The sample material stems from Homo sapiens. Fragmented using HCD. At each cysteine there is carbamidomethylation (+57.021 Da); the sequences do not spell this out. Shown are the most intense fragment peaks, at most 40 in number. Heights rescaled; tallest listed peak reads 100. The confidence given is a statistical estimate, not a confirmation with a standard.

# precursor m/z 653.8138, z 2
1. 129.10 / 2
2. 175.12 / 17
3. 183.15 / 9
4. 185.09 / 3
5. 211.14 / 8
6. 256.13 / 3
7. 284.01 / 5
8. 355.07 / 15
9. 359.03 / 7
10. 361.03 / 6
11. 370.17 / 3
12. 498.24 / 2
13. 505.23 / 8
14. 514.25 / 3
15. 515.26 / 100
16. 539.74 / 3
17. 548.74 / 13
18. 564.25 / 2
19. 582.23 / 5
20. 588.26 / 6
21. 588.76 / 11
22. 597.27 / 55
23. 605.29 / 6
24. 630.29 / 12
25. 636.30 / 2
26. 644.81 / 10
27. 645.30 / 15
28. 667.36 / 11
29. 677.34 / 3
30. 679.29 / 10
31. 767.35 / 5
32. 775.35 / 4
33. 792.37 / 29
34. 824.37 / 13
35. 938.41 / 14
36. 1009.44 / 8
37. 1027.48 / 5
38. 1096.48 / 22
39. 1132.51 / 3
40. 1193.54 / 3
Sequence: LPSANGHDPQDR
Certainty: 99%
Molecular formula: C53H83N19O20
Calculated monoisotopic mass: 1305.6062 Da
Precursor error: +5.3 ppm
Intensity explained: 83%
Backbone bonds with an ion: 9 of 11
Protein match: Voltage-dependent L-type calcium channel subunit beta-3 (CACNB3, P54284)
Taxon: Homo sapiens
Observed mass: 1305.613 Da
Stretches of unproven order: P9-D11
Matched peaks:
1. 129.10 / 2 n/a
2. 175.12 / 17 y1
3. 183.15 / 9 a2
4. 185.09 / 3 internal PS
5. 211.14 / 8 b2
6. 256.13 / 3 internal PSA
7. 284.01 / 5 n/a
8. 355.07 / 15 n/a
9. 359.03 / 7 n/a
10. 361.03 / 6 n/a
11. 370.17 / 3 internal PSAN
12. 498.24 / 2 y4-NH3
13. 505.23 / 8 y9++
14. 514.25 / 3 n/a
15. 515.26 / 100 y4
16. 539.74 / 3 y10-H2O++
17. 548.74 / 13 y10++
18. 564.25 / 2 n/a
19. 582.23 / 5 n/a
20. 588.26 / 6 y11-H2O++
21. 588.76 / 11 y11-NH3++
22. 597.27 / 55 y11++
23. 605.29 / 6 n/a
24. 630.29 / 12 y5
25. 636.30 / 2 n/a
26. 644.81 / 10 precursor-H2O++
27. 645.30 / 15 precursor-NH3++
28. 667.36 / 11 n/a
29. 677.34 / 3 b7
30. 679.29 / 10 n/a
31. 767.35 / 5 y6
32. 775.35 / 4 b8-NH3
33. 792.37 / 29 b8
34. 824.37 / 13 y7
35. 938.41 / 14 y8
36. 1009.44 / 8 y9
37. 1027.48 / 5 n/a
38. 1096.48 / 22 y10
39. 1132.51 / 3 b11
40. 1193.54 / 3 y11